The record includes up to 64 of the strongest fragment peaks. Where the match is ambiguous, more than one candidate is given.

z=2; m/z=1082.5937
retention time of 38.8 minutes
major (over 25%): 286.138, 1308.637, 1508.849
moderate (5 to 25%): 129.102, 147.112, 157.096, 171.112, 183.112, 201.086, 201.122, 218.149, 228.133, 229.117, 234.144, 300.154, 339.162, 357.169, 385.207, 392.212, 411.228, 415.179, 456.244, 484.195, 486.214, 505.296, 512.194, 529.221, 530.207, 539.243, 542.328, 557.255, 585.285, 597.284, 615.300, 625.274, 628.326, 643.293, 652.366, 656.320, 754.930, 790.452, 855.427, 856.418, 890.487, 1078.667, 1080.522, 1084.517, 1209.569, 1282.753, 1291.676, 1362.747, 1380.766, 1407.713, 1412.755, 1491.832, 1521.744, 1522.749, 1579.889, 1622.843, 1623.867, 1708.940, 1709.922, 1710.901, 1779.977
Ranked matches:
#1 GVEVAEAPEGFAVRPLPNIAK [0.99]
Modified residues: none
Theoretical neutral mass: 2163.1688 Da
Mass error: +1.9 ppm
Intensity explained: 51%
Measured neutral mass: 2163.173 Da
Peaks accounted for: 129.10 -> a2, 147.11 -> y1, 157.10 -> b2, 201.09 -> AE internal, 201.12 -> y2-NH3, 218.15 -> y2, 228.13 -> NI internal, 229.12 -> VE internal, 286.14 -> b3, 385.21 -> b4, 456.24 -> b5, 542.33 -> y5, 585.29 -> b6, 628.33 -> a7, 656.32 -> b7, 754.93 -> y14++, 790.45 -> y15++, 890.49 -> y17++, 1078.67 -> y10, 1282.75 -> y12, 1491.83 -> y14-NH3, 1508.85 -> y14, 1579.89 -> y15, 1622.84 -> b16, 1708.94 -> y16, 1779.98 -> y17
Likely also present: LGEDNINVVEGNEQFISASK/2 at m/z 1082.03, with 171.11 -> b2, 234.14 -> y2, 300.15 -> b3, 392.21 -> y4, 415.18 -> b4, 505.30 -> y5, 529.22 -> b5, 652.37 -> y6, 1080.52 -> y10, 1209.57 -> y11, 1308.64 -> y12, 1407.71 -> y13, 1521.74 -> y14

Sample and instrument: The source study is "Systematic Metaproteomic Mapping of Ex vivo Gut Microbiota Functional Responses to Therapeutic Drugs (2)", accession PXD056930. Recorded for this sample: organism: human gut metagenome; material: feces (ex vivo cultured gut microbiota). The digest was prepared with trypsin. MS2 spectra: HCD, acquired on Orbitrap Exploris 480.